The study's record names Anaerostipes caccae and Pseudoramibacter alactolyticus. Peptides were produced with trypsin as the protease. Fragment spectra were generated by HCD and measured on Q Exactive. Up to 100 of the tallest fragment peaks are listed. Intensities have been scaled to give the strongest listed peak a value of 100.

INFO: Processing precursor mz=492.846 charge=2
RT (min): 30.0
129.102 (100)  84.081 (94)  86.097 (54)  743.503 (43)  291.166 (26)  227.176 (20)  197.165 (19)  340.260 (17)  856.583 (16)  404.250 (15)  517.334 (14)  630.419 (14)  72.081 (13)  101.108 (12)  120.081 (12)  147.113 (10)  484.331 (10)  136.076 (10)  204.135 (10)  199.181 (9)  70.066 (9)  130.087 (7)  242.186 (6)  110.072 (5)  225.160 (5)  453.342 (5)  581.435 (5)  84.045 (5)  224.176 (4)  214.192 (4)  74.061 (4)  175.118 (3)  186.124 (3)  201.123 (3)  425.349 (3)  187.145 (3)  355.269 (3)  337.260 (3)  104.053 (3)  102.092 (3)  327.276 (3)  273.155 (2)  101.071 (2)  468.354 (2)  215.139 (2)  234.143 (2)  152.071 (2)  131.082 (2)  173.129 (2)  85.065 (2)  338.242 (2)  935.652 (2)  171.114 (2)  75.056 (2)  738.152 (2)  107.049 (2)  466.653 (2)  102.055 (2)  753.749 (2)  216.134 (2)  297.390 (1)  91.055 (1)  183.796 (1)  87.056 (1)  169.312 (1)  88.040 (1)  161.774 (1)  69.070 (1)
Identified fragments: immonium K-NH3 (84.081); immonium L/I (86.097); a1 (101.108); y1-H2O (129.102); y1-NH3 (130.087); y1 (147.113); int(IS-CO) (173.129); y2-H2O (186.124); int(IL-CO) (199.181); int(IS) (201.123); y2 (204.135); a2 (214.192); b2-H2O (224.176); b2-NH3 (225.160); int(IL) (227.176); b2 (242.186); y3-H2O (273.155); y3 (291.166); a3 (327.276); b3-H2O (337.260); b3-NH3 (338.242); int(ILL) (340.260); b3 (355.269); y4 (404.250); int(ILLI) (453.342); b4 (468.354); p-NH3^2 (484.331); y5 (517.334); b5 (581.435); y6 (630.419); y7 (743.503); y8 (856.583)
First choice: KILLIISGK (99%)
Modified residues: none | Protein: Glucosamine-6-phosphate deaminase (nagB, B0MGE9) | Residues: 209-217 | Species: Anaerostipes caccae